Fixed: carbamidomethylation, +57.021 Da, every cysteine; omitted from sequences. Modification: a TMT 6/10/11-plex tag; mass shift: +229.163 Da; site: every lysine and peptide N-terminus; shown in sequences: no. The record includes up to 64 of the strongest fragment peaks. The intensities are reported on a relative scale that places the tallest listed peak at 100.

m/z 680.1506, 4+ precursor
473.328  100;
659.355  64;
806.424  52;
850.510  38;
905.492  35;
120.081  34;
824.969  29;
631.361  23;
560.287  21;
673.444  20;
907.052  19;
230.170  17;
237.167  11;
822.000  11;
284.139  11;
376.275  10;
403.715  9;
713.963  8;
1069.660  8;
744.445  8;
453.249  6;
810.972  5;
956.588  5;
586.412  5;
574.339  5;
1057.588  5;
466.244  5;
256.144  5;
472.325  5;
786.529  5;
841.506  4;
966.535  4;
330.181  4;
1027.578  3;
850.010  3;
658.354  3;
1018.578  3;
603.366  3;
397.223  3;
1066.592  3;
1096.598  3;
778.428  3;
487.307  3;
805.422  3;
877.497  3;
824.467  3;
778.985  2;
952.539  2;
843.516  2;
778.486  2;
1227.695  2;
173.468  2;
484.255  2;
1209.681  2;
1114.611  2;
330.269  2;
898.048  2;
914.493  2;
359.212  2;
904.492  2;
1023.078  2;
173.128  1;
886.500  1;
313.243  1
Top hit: ESNVFVIGSEKPWISLPK (99%)
Calculated monoisotopic mass: 2716.5772 Da; Share of listed intensity explained: 87%; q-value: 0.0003; Protein: 40S ribosomal protein S4 (CTHT_0012920, G0S1A6); Protein positions: 222-239
Peak identities: 473.328 is y2, 659.355 is b4, 806.424 is b5, 850.510 is y11++, 905.492 is b6, 120.081 is immonium F, 824.969 is b11++, 631.361 is a4, 560.287 is b3, 673.444 is y4, 907.052 is y12++, 230.170 is cleaved tag, 237.167 is y2++, 822.000 is y10++, 284.139 is PW internal, 376.275 is y1, 713.963 is y8++, 1069.660 is y7, 956.588 is y13++, 586.412 is y3, 574.339 is SEK internal, 1057.588 is b8-H2O, 256.144 is PW-CO internal, 786.529 is y5, 841.506 is y11-H2O++, 966.535 is b13++, 1018.578 is b7, 397.223 is PWI internal, 1066.592 is b15++, 778.428 is a5, 487.307 is EK internal, 877.497 is a6, 778.985 is y9++ isotope, 778.486 is y9++, 484.255 is PWIS internal, 1114.611 is b16-NH3++, 898.048 is y12-H2O++, 359.212 is b1, 1023.078 is b14++

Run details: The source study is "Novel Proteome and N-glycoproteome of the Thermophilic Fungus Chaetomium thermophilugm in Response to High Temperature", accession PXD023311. The sample was obtained from Thermochaetoides thermophila. Experimental condition: strain: CGMCC 3.17990; material: mycelium; medium: CCM medium; time: 3 days growth; temperature: 30, 50 and 55 °C mixed in one TMT set; fraction: 1. Enzymatic digestion was performed using trypsin. Note that the data were acquired on Q Exactive Plus with HCD fragmentation.